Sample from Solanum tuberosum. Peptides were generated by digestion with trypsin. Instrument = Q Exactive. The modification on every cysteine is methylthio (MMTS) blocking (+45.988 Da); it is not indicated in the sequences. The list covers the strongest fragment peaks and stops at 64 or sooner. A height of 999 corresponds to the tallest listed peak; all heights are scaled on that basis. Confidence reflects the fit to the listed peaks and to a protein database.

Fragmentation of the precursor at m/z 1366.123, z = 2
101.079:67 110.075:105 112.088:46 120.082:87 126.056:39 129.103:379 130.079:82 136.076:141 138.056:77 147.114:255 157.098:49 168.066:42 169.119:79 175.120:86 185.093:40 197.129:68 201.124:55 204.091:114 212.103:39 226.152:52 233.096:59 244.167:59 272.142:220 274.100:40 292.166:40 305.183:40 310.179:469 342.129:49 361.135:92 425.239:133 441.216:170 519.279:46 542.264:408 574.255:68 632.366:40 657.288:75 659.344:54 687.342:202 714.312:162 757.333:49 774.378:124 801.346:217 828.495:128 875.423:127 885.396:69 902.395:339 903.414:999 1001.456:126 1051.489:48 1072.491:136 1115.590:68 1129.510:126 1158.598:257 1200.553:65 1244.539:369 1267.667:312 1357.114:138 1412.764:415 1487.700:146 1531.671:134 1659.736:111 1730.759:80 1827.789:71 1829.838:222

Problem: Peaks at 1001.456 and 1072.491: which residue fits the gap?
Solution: Gap of 71.035 observed, consistent with residue mass 71.037 for alanine (A).

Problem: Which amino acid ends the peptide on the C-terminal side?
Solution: Lysine (K).

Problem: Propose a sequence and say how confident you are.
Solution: RDNSTLSEPEDSSIQAVTSGDTMYK
ID confidence: almost certain, 99%
Could also be: none found

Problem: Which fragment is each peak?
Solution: 147.114 (y1 +K); 310.179 (y2 +Y); 441.216 (y3 +M); 542.264 (y4 +T); 657.288 (y5 +D); 714.312 (y6 +G); 801.346 (y7 +S); 902.395 (y8 +T); 1001.456 (y9 +V); 1072.491 (y10 +A); 1200.553 (y11 +Q); 1487.700 (y14 +SSI); 574.255 (b5); 687.342 (b6 +L); 774.378 (b7 +S); 903.414 (b8 +E); 1129.510 (b10 +PE); 1244.539 (b11 +D); 1531.671 (b14 +SSI); 1659.736 (b15 +Q); 1730.759 (b16 +A); 1829.838 (b17 +V); 129.103 (y1-H2O); 292.166 (y2-H2O); 757.333 (b7-NH3); 885.396 (b8-H2O); 659.344 (a6); 875.423 (a8); 1357.114 (prec-H2O++); 201.124 (int. LS); 233.096 (int. TM); 342.129 (int. PED); 361.135 (int. TSGD); 136.076 (Y immonium)

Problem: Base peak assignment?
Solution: m/z 903.414 represents b8, namely the first 8 residues (RDNSTLSE), charge 1+.

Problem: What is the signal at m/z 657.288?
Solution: You are looking at y5 at m/z 657.288, which corresponds to the last 5 residues (DTMYK), charge 1+.